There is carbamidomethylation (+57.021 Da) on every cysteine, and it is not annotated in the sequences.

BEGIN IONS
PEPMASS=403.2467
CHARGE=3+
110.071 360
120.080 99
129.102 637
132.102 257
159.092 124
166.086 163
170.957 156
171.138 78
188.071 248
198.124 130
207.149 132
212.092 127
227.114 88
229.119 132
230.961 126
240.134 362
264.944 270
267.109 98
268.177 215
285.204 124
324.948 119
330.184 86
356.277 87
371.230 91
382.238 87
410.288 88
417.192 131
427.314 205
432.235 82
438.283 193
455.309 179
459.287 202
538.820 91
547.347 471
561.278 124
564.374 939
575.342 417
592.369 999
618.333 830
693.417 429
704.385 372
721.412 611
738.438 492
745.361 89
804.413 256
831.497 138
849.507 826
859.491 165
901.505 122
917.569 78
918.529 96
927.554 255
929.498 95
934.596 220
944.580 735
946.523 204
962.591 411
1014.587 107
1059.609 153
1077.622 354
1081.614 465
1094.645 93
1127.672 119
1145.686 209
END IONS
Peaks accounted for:
132.102	y1
285.204	b2
455.309	b4
592.369	b5
721.412	b6
849.507	b7
962.591	b8
538.820	b9^2
229.119	y2-17
268.177	b2-17
438.283	b4-17
575.342	b5-17
704.385	b6-17
831.497	b7-18
944.580	b8-18
1059.609	b9-17
356.277	a3
427.314	a4
564.374	a5
693.417	a6
934.596	a8
371.230	internal EKI
110.071	H immonium
Hits:
1. KRVAHEKINL [almost certain, 99%]
Modifications: none | Monoisotopic mass: 1206.7197 Da | Mass error: -1.2 ppm | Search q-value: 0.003 | Protein: Large ribosomal subunit protein uL3 (rpl-3, P50880) | Position in protein: 353-362 | Taxon: Caenorhabditis elegans

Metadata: The sample comes from Caenorhabditis elegans. Sample details: strain: syp-4::ha(ie29); gfp::cosa-1(meIs8); genotype: HA-tagged SYP-4, GFP-tagged COSA-1; material: meiotic nuclei from germline; time: young adult (48 hours after L1); medium: peptone-enriched nematode growth medium with E. coli OP50; treatment: bait: anti-HA antibody (SYP-4::HA); extract: anti-HA immunoprecipitation, in-gel digestion. Peptides were produced with chymotrypsin as the protease.